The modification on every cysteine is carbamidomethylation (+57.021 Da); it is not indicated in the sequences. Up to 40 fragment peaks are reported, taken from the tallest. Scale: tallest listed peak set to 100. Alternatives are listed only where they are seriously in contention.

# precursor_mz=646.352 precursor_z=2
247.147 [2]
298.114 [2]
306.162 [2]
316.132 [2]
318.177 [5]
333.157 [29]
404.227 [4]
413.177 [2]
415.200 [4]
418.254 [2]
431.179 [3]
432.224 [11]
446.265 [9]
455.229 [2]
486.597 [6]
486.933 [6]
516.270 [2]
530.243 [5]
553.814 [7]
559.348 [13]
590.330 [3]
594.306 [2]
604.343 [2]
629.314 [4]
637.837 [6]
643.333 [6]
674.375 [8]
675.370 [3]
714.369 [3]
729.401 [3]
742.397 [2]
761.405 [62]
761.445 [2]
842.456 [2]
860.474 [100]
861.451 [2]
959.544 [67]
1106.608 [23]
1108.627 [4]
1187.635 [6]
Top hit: NAFVVSDLDIAK (0.99)
Modifications: none
Formula: C58H94N14O19
Calculated mass: 1290.6820 Da
Bonds covered: 7 of 11
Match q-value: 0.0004
Peak labels:
247.147 [2] = internal FV
298.114 [2] = ?
306.162 [2] = ?
316.132 [2] = b3-17
318.177 [5] = ?
333.157 [29] = b3
404.227 [4] = ?
413.177 [2] = ?
415.200 [4] = b4-17
418.254 [2] = ?
431.179 [3] = internal SDLD
432.224 [11] = b4
446.265 [9] = y4
455.229 [2] = ?
486.597 [6] = ?
486.933 [6] = ?
516.270 [2] = ?
530.243 [5] = ?
553.814 [7] = y10^2
559.348 [13] = y5
590.330 [3] = ?
594.306 [2] = ?
604.343 [2] = ?
629.314 [4] = ?
637.837 [6] = parent-17^2
643.333 [6] = ?
674.375 [8] = y6
675.370 [3] = ?
714.369 [3] = ?
729.401 [3] = ?
742.397 [2] = ?
761.405 [62] = y7
761.445 [2] = ?
842.456 [2] = y8-18
860.474 [100] = y8
861.451 [2] = ?
959.544 [67] = y9
1106.608 [23] = y10
1108.627 [4] = ?
1187.635 [6] = ?

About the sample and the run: Species in the dataset: Pichia kudriavzevii and Pichia kluyveri. Sample details: material: cells from culture; treatment: mono-culture. Proteins were proteolysed with trypsin. The mass spectrometer used for acquisition was timsTOF Pro.